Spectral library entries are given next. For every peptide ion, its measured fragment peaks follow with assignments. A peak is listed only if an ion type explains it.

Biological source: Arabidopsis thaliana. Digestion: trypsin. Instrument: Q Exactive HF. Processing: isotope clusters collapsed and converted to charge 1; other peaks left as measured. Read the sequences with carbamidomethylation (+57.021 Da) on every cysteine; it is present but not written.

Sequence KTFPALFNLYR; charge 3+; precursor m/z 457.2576
120.081 100 immonium F
136.075 12 immonium Y
175.119 18 y1
262.118 7 internal FN
282.179 9 internal PAL
321.157 5 y2-NH3
338.181 16 y2
377.218 8 b3
429.247 6 internal FPAL
451.268 20 y3
527.297 6 b5-H2O
545.309 27 b5
548.282 10 y4-NH3
565.309 48 y4
640.376 6 b6-H2O
658.393 24 b6
695.350 11 y5-NH3
712.376 40 y5
Certainty: 99%

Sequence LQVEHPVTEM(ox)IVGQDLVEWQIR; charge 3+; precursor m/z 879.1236
242.150 11 b2
288.203 5 y2
301.114 6 internal GQD
378.132 3 internal TEM(ox)
400.183 4 internal VGQD
416.262 9 y3
602.341 23 y4
607.320 8 b5
731.384 37 y5
803.443 9 b7
830.452 36 y6
904.489 3 b8
943.537 22 y7
1015.520 3 b9-H2O
1033.531 20 b9
1058.563 29 y8
1116.565 5 b10-CH4SO
1162.552 10 b10-H2O
1168.610 5 y9-H2O
1180.567 100 b10
1186.621 12 y9
1226.618 11 y10-NH3
1229.646 5 b11-CH4SO
1243.642 72 y10
1265.659 15 a11
1293.649 41 b11
1342.710 20 y11
1364.722 3 a12
1392.721 18 b12
1449.741 5 b13
1692.826 10 b15
Certainty: 99%